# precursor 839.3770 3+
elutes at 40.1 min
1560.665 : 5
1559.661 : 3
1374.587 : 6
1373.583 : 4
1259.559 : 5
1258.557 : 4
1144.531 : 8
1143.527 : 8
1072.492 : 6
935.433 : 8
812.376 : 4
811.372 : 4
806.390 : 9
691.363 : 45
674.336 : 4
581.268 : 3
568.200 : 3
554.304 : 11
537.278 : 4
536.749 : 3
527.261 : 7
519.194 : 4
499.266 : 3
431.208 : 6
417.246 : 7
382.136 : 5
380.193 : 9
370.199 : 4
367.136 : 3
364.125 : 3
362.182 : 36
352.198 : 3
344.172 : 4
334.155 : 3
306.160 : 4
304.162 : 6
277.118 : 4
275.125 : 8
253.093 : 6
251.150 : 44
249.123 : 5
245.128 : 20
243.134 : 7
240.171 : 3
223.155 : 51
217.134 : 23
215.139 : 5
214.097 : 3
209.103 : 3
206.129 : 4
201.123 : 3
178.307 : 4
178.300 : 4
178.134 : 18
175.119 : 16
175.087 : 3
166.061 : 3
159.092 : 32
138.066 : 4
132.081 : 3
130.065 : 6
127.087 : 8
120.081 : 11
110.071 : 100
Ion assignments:
y1: 175.119
y2: 304.162
y3: 417.246
y4: 554.304
y5: 691.363
y6: 806.390
y7: 935.433
y8: 1072.492
y8++: 536.749
y12: 1559.661
b2: 251.150
b3: 380.193
b4: 527.261
b9: 1258.557
b10: 1373.583
y4-NH3: 537.278
y5-NH3: 674.336
b3-H2O: 362.182
a2: 223.155
a3: 352.198
a4: 499.266
AH internal: 209.103
LE-CO internal: 215.139
FP-CO internal: 217.134
LE internal: 243.134
FP internal: 245.128
EF-CO internal: 249.123
DH internal: 253.093
HH internal: 275.125
EF internal: 277.118
FW-CO internal: 306.160
FW internal: 334.155
HED-H2O internal: 364.125
HED internal: 382.136
PFW internal: 431.208
HEDH internal: 519.194
immonium H: 110.071
immonium F: 120.081
immonium W: 159.092
b9 iso1: 1259.559
b10 iso1: 1374.587
y12 iso1: 1560.665
Sequences that fit:
  HLEFPFWWDDAHEDHHIER (confidence 0.99)
Modifications: none | Elemental formula: C117H150N32O32 | Calculated monoisotopic mass: 2515.1094 Da | Matched intensity: 84% | Cleavage: one end was not made by the enzyme | Residues the ladder does not order: H1-L2, P5-W7, W8-D9

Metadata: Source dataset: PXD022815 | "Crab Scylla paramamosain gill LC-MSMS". Organism: Scylla paramamosain. The digest was prepared with trypsin. Acquisition: HCD on Orbitrap Fusion Lumos.